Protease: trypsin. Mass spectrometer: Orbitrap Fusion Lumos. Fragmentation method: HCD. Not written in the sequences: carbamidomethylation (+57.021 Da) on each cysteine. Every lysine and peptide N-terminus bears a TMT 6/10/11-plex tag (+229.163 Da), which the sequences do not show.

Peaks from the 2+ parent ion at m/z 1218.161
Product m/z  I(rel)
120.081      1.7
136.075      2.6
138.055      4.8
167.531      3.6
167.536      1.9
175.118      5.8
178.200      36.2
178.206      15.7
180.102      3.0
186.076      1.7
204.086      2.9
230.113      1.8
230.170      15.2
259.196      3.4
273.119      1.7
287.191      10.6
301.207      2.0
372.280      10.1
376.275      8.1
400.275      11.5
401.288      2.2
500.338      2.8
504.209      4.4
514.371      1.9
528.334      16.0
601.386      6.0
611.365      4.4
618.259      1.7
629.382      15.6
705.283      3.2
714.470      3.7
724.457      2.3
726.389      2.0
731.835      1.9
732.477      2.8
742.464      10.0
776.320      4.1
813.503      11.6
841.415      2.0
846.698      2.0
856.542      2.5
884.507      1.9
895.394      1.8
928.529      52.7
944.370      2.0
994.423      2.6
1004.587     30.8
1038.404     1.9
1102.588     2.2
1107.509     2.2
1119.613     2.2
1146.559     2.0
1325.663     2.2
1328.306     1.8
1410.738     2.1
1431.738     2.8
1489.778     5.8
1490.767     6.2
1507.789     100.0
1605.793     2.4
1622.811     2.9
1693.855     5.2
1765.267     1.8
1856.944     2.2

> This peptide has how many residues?
21 residues long.

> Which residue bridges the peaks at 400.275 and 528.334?
A gap of 128.059 fits glutamine (Q), residue mass 128.059.

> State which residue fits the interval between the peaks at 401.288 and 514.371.
The gap is 113.083, which matches leucine or isoleucine (L/I), residue mass 113.084.

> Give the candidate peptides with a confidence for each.
GIQTLADPGSFDSNAFALLLR
Probability: 0.99
Alternative assignments: none

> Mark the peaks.
F immonium 120.081 | y1 175.118 | int QT 230.113 | tag ion 230.170 | a1 259.196 | int SNA 273.119 | b1 287.191 | a2 372.280 | b2 400.275 | y3 401.288 | a3 500.338 | int PGSFD 504.209 | y4 514.371 | b3 528.334 | a4 601.386 | b4-H2O 611.365 | b4 629.382 | a5 714.470 | b5-H2O 724.457 | y6 732.477 | b5 742.464 | b6 813.503 | b7 928.529 | y9 1004.587 | y10-NH3 1102.588 | y10 1119.613 | y13 1410.738 | b12 1431.738 | y14-H2O 1489.778 | y14-NH3 1490.767 | y14 1507.789 | y15-NH3 1605.793 | y15 1622.811 | y16 1693.855